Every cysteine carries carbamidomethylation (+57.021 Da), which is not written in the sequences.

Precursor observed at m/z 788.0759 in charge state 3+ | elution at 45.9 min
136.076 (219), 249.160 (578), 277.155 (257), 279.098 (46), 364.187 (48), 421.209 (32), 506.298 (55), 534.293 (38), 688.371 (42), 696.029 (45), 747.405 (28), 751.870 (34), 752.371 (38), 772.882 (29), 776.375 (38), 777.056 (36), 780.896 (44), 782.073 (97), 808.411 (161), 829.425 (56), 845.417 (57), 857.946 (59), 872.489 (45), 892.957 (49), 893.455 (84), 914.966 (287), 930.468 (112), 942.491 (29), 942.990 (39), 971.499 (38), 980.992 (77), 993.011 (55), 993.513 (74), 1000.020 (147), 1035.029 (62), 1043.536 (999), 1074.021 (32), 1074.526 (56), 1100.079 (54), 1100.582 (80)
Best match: YLSGINVLQNCEVALSYYKK (confidence 0.99)
Theoretical neutral mass: 2361.2039 Da | Error: +0.8 ppm | Bonds covered: 10 of 19 | Neutral mass: 2361.206 Da
Explained peaks: 688.371 (y5), 872.489 (y7 +AL), 751.870 (y12²⁺), 808.411 (y13²⁺ +L), 857.946 (y14²⁺ +V), 914.966 (y15²⁺ +N), 1000.020 (y17²⁺ +GI), 1043.536 (y18²⁺ +S), 696.029 (y18³⁺), 1100.079 (y19²⁺ +L), 277.155 (b2 +YL), 364.187 (b3 +S), 421.209 (b4 +G), 534.293 (b5 +I), 747.405 (b7 +NV), 1035.029 (y18-NH3²⁺), 249.160 (a2), 506.298 (a5), 782.073 (prec-H2O³⁺), 136.076 (imm. Y), 752.371 (y12²⁺ 13C), 1100.582 (y19²⁺ 13C)

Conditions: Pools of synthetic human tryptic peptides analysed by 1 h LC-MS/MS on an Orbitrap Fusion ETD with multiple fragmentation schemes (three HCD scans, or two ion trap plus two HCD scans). Sample conditions: run type: standard. Fragmentation used: HCD. No biological sample was used; the peptides were synthesised.